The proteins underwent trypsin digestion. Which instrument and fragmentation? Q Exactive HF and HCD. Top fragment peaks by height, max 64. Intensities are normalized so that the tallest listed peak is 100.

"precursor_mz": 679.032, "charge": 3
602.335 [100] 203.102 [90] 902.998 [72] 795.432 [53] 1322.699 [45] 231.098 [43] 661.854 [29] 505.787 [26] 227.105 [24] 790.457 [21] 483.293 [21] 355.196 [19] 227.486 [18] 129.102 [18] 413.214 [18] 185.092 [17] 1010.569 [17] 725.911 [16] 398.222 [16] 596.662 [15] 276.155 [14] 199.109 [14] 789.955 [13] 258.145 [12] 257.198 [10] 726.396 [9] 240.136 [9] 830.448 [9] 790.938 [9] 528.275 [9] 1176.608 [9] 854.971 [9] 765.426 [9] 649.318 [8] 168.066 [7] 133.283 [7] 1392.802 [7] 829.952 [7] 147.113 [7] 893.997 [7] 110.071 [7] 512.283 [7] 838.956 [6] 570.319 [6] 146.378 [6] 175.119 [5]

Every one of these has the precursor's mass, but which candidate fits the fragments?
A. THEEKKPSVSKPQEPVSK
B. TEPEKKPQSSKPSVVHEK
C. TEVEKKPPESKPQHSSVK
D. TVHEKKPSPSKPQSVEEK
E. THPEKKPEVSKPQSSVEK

B = TEPEKKPQSSKPSVVHEK. Counting the matched b and y ions gives 1 for A, 14 for B, 3 for C, 3 for D and 2 for E.

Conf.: confident
What each peak is: 110.07 [Imm-H], 129.10 [y1-H2O], 147.11 [y1], 185.09 [internal-PS], 203.10 [a2], 231.10 [b2], 257.20 [internal-KK], 258.15 [y2-H2O], 276.16 [y2], 355.20 [internal-PEK], 398.22 [y7++], 413.21 [y3], 483.29 [internal-PEKK], 505.79 [y9++], 512.28 [y4], 528.28 [internal-PQSSK], 602.34 [y16+++], 661.85 [y12++], 725.91 [y13++], 789.96 [y14++], 790.46 [y14++ isotope], 795.43 [y7], 894.00 [y16-H2O++], 903.00 [y16++], 1010.57 [y9], 1322.70 [y12]